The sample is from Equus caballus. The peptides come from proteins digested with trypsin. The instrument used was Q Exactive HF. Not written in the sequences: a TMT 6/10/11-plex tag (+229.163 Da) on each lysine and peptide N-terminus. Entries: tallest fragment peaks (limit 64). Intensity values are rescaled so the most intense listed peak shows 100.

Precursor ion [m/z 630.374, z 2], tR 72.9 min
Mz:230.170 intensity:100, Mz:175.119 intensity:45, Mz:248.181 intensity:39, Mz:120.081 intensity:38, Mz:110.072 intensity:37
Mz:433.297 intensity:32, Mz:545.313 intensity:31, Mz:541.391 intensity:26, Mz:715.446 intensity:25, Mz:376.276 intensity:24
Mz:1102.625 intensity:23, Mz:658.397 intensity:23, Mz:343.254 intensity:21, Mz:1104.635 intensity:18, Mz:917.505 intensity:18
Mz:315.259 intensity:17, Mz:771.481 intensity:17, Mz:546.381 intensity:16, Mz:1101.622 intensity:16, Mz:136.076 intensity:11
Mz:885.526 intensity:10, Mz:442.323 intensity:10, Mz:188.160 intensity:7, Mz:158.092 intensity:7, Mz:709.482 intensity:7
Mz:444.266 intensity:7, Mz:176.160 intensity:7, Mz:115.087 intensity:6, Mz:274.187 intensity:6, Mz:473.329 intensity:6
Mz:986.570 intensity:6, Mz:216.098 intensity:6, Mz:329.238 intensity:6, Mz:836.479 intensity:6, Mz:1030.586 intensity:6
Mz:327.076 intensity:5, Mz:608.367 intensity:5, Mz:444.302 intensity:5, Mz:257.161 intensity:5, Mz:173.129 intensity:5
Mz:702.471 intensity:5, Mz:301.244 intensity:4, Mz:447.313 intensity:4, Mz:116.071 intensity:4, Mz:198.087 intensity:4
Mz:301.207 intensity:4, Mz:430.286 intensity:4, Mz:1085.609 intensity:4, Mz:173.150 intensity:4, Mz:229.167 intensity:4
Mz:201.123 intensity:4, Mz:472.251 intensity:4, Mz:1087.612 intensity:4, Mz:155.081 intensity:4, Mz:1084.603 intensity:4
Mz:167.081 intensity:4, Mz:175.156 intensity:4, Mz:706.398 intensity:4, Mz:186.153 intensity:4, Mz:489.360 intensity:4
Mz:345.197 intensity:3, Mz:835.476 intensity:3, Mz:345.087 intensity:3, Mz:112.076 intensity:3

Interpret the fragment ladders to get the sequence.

A neutral mass of 1258.733 Da follows from the precursor at m/z 630.374 with charge 2+.

In the y series, reading runs from the C-terminus and begins at water plus a proton (19.018):
y1 175.119: +156.101 = R
y2 274.187: +99.068 = V
y(n) 715.446: +441.259 = a gap that this step does not resolve
y(n) 917.505: +202.059 = tentatively A + M, or C + V, or D + S, order unknown
MH+ minus the last y ion: 342.24 = L/I with the terminal +229.16

Stepping through the b ions from the N-terminus, beginning from a proton (1.007):
b1 343.254: +342.247 = L/I with the terminal +229.16
b2 430.286: +87.032 = S
b3 545.313: +115.027 = D
b4 658.397: +113.084 = L/I
b5 771.481: +113.084 = L/I
b6 885.526: +114.045 = N
b7 986.570: +101.044 = T
Step from the final b ion to the whole peptide (MH+ - H2O): 255.16 = tentatively R + V, order unknown

ISDILNTVR, calculated mass 1258.745 Da, is the peptide that was matched. The mass differences alone cannot distinguish L from I.

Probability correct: 99%
Peaks accounted for: y1 +R = 175.119 | y2 +V = 274.187 | y6 = 715.446 | y8 +SD = 917.505 | b1 +I = 343.254 | b2 +S = 430.286 | b3 +D = 545.313 | b4 +I = 658.397 | b5 +L = 771.481 | b6 +N = 885.526 | b7 +T = 986.570 | y1-NH3 = 158.092 | y2-NH3 = 257.161 | y4-NH3 = 472.251 | a1 = 315.259 | cleaved tag = 230.170